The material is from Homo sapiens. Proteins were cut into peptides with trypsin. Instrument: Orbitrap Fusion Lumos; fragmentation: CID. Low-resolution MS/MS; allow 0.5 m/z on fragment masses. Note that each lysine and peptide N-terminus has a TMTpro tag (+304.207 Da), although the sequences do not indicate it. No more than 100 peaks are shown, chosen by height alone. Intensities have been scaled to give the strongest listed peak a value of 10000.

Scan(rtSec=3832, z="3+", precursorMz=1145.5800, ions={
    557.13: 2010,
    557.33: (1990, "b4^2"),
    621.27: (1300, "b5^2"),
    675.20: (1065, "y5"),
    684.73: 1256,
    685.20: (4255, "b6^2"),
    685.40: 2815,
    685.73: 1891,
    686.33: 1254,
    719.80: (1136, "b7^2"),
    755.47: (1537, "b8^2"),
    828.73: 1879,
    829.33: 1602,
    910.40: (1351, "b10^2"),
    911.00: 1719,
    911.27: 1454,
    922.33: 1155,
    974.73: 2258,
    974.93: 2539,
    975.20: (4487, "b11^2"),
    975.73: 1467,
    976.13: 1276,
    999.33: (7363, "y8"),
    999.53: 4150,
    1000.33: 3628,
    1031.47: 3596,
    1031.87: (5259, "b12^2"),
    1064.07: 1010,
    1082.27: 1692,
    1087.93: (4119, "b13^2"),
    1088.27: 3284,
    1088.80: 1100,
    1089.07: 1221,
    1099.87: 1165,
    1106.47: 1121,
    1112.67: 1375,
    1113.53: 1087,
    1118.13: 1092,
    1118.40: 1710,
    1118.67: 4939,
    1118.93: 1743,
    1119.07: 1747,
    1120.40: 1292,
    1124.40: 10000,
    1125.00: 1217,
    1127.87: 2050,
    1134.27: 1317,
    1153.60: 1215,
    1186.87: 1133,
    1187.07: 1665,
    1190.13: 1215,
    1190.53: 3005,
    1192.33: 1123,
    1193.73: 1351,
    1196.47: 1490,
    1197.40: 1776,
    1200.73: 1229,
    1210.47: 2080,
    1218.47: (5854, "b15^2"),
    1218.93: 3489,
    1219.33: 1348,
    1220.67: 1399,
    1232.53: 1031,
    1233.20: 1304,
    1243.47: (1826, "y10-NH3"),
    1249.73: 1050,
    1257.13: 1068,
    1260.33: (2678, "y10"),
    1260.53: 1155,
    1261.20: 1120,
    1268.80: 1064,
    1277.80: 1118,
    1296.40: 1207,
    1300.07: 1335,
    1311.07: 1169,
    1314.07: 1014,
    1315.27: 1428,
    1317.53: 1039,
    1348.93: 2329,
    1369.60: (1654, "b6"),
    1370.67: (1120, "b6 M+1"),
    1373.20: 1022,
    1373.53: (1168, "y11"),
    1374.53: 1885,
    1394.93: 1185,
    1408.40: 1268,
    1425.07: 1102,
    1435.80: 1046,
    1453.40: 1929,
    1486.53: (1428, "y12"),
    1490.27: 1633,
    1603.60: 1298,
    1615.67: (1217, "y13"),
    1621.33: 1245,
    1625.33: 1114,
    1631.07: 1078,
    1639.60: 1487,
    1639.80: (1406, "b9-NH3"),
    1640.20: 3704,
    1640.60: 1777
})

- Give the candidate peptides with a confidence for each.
  FNKDQQS[-18.0106]AFYEILNM[+15.9949]PNLNEEQR (confidence 0.90)

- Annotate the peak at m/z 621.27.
  Ion b5^2 is the peak at m/z 621.27: the first 5 residues (FNKDQ), charge 2+.

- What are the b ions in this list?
  b4, b5, b6, b7, b8, b10, b11, b12, b13 and b15.